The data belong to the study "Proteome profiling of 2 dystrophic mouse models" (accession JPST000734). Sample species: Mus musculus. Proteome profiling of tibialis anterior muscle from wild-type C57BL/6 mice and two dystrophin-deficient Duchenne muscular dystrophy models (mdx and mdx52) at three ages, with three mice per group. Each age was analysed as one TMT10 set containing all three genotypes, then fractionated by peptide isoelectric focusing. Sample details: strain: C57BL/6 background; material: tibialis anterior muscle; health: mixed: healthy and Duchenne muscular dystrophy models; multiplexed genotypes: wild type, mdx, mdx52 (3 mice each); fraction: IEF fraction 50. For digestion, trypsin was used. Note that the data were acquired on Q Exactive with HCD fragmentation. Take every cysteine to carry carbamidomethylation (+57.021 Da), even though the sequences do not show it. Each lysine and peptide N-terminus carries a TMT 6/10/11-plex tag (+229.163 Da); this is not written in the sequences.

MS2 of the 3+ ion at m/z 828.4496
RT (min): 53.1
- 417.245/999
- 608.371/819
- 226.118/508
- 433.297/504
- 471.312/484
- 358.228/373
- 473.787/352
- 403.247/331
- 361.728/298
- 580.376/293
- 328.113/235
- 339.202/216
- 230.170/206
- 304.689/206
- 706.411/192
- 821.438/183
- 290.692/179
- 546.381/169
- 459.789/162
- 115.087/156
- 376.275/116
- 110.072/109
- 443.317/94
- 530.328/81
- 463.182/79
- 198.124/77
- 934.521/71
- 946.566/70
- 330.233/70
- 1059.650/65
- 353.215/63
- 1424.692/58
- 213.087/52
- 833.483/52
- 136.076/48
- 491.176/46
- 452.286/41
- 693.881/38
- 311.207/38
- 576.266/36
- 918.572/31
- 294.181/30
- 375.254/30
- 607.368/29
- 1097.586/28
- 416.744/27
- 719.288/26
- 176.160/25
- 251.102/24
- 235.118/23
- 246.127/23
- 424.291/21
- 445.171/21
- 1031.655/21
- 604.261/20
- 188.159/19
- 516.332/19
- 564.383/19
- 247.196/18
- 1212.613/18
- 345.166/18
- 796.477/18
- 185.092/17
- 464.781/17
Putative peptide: QLHPQLLPDDYLDCLGK
Probability: 99%
Chemical formula: C106[13C]8H181N25[15N]2O32S; Mass error: -1.0 ppm; Intensity explained: 81%; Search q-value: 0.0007; Measured neutral mass: 2482.327 Da
Ions assigned:
H immonium	110.072
Y immonium	136.076
internal PD-CO	185.092
internal PQ-CO	198.124
internal PD	213.087
internal PQ	226.118
tag ion	230.170
internal HP	235.118
b3 2+	304.689
internal PDD	328.113
a1	330.233
internal PQL	339.202
b4 2+	353.215
b1	358.228
y1	376.275
b5 2+	417.245
y2	433.297
a2	443.317
internal PQLL	452.286
b6-H2O 2+	464.781
b2	471.312
b6 2+	473.787
internal PDDY	491.176
b7 2+	530.328
y3	546.381
a3	580.376
internal PDDYL	604.261
b3	608.371
b10 2+	693.881
y4	706.411
internal PDDYLD	719.288
y5	821.438
b5	833.483
a6	918.572
y6	934.521
b6	946.566
a7	1031.655
b7	1059.650
y7	1097.586
y8	1212.613
y10	1424.692